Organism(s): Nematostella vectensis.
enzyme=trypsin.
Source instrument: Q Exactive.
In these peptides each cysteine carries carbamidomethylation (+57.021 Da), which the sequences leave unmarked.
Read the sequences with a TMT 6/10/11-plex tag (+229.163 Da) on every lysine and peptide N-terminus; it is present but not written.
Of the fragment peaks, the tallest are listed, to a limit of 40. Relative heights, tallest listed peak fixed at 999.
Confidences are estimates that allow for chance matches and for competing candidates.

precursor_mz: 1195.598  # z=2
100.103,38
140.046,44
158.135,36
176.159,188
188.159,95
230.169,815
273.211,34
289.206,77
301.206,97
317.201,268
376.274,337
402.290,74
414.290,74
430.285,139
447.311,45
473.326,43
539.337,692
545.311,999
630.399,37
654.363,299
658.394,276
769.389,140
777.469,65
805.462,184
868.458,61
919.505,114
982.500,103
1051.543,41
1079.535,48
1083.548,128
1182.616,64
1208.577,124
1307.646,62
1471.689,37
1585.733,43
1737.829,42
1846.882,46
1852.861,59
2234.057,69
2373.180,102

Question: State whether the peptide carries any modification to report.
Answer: No modification to report.

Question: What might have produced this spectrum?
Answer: SLDLFNCEVTNVDDYK
Certainty: 0.99

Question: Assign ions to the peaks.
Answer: 230.169 cleaved tag, 289.206 a1, 317.201 b1, 376.274 y1, 402.290 a2, 430.285 b2, 539.337 y2, 545.311 b3, 630.399 a4, 654.363 y3, 658.394 b4, 769.389 y4, 777.469 a5, 805.462 b5, 868.458 y5, 919.505 b6, 982.500 y6, 1051.543 a7, 1079.535 b7, 1083.548 y7, 1182.616 y8, 1208.577 b8, 1307.646 b9, 1471.689 y10, 1585.733 y11

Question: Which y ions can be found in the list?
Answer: y1, y2, y3, y4, y5, y6, y7, y8, y10 and y11.

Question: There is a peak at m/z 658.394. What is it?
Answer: m/z 658.394 corresponds to b4, i.e. the first 4 residues (SLDL), charge 1+.

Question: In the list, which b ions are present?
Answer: b1, b2, b3, b4, b5, b6, b7, b8 and b9.

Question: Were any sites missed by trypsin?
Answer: Zero missed sites.